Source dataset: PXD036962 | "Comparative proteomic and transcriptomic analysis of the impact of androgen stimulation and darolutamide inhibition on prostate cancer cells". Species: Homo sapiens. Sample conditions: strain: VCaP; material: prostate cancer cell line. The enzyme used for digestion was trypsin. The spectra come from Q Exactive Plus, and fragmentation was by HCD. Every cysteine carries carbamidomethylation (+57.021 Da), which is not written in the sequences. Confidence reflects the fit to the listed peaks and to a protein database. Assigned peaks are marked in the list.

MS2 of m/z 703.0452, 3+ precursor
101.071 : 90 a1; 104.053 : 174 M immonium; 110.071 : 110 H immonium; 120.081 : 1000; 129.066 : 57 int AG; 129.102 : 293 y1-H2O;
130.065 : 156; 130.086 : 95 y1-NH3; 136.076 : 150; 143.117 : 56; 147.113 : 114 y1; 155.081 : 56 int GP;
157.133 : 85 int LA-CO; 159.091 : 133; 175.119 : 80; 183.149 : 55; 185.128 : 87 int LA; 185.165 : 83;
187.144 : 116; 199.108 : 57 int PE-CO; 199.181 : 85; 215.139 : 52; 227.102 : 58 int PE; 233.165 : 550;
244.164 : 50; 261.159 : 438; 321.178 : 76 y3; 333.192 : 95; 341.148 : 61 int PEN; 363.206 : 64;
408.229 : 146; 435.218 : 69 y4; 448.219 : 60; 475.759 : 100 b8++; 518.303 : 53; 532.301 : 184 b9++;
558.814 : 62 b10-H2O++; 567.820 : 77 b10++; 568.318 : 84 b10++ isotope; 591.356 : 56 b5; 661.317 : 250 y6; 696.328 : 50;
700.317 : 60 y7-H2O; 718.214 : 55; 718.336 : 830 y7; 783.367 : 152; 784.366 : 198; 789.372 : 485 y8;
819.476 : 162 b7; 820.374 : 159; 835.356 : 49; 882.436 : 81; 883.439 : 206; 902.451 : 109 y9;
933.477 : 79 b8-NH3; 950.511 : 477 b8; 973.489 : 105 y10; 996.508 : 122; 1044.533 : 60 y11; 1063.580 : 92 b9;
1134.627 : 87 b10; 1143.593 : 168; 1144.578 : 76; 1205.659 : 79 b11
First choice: QVHLLLDMLAAIAGPENSSK, 99%
Modifications: none
Formula: C92H155N25O29S
Precursor mass error: -0.3 ppm
Intensity explained: 51%
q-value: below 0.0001
Neutral mass: 2106.114 Da
Order taken from the database: Q1-L5, L6-D7, P15-E16